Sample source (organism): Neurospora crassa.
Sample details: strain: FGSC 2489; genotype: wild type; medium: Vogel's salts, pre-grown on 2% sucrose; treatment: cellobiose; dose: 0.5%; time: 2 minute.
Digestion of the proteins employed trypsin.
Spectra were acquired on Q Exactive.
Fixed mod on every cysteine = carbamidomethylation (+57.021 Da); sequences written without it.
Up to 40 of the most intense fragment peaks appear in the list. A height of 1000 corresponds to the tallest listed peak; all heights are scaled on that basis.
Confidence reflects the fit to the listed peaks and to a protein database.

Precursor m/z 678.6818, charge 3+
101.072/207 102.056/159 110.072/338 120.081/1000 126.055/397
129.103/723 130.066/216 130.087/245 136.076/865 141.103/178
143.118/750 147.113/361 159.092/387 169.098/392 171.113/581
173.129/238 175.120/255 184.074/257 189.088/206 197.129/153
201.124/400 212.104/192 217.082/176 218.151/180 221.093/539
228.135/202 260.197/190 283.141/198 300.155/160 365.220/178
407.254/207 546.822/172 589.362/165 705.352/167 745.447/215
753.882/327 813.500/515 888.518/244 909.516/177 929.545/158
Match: YGLPPPPNFDKWWAFAK
Conf.: probable, 90%
Also possible: none in contention
Molecular formula: C103H136N22O22
Precursor error: +1.8 ppm
Explained intensity: 42%
Source protein: Capsule-associated protein CAP1 (NCU06430, Q7RYY5)
Matched peaks:
101.072/207(unassigned) 102.056/159(unassigned) 110.072/338(unassigned) 120.081/1000(imm F) 126.055/397(unassigned)
129.103/723(y1-H2O) 130.066/216(unassigned) 130.087/245(y1-NH3) 136.076/865(imm Y) 141.103/178(unassigned)
143.118/750(unassigned) 147.113/361(y1) 159.092/387(imm W) 169.098/392(unassigned) 171.113/581(unassigned)
173.129/238(unassigned) 175.120/255(unassigned) 184.074/257(unassigned) 189.088/206(unassigned) 197.129/153(unassigned)
201.124/400(y2-NH3) 212.104/192(unassigned) 217.082/176(unassigned) 218.151/180(y2) 221.093/539(b2)
228.135/202(unassigned) 260.197/190(unassigned) 283.141/198(unassigned) 300.155/160(unassigned) 365.220/178(y3)
407.254/207(unassigned) 546.822/172(unassigned) 589.362/165(unassigned) 705.352/167(y11²⁺) 745.447/215(unassigned)
753.882/327(y12²⁺) 813.500/515(unassigned) 888.518/244(unassigned) 909.516/177(unassigned) 929.545/158(unassigned)